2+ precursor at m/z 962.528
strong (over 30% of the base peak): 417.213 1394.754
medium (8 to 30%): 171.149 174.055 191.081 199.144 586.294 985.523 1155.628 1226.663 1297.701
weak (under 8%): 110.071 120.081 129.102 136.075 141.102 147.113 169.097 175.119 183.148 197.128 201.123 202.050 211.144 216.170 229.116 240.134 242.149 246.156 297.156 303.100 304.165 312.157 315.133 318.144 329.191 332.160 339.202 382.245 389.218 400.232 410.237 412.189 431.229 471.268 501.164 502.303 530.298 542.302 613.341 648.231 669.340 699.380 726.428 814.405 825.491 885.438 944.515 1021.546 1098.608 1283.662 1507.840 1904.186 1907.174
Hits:
  VVW[Dioxidation]LPAAGLC[Carbamidomethyl]VLAAAAGPR | very likely, 90%
Mods: dioxidation on W3 and carbamidomethylation on C10 | Elemental formula: C87H142N24O23S | Share of listed intensity explained: 75% | Bond coverage: 16 of 18 | Residues whose order the peaks leave open: G17-P18
Peak annotations: 141.102: int(PA-CO), 169.097: int(PA), 171.149: a2, 175.119: y1, 183.148: int(LP-CO), 199.144: b2, 211.144: int(LP), 240.134: int(PAA), 242.149: int(AGL), 297.156: int(PAAG), 304.165: int(W[Dioxidation]L-CO), 318.144: int(VW[Dioxidation]), 329.191: y3, 332.160: int(W[Dioxidation]L), 389.218: a3, 400.232: y4, 410.237: int(PAAGL), 417.213: b3, 431.229: int(VW[Dioxidation]L), 471.268: y5, 502.303: a4, 530.298: b4, 542.302: y6, 613.341: y7, 726.428: y8, 825.491: y9, 985.523: y10, 1098.608: y11, 1155.628: y12, 1226.663: y13, 1297.701: y14, 1394.754: y15, 1507.840: y16

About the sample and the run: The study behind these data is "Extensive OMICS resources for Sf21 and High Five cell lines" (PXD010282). Organisms in this study: Spodoptera frugiperda and Trichoplusia ni. The sample: strain: Sf21; material: cells; extract: tryptic peptides, high pH reversed-phase prefractionated; method: MaxQuant Andromeda peak list, HCD FTMS. The peptides come from proteins digested with trypsin. Charge deconvolution was applied to those fragments whose charge was readable.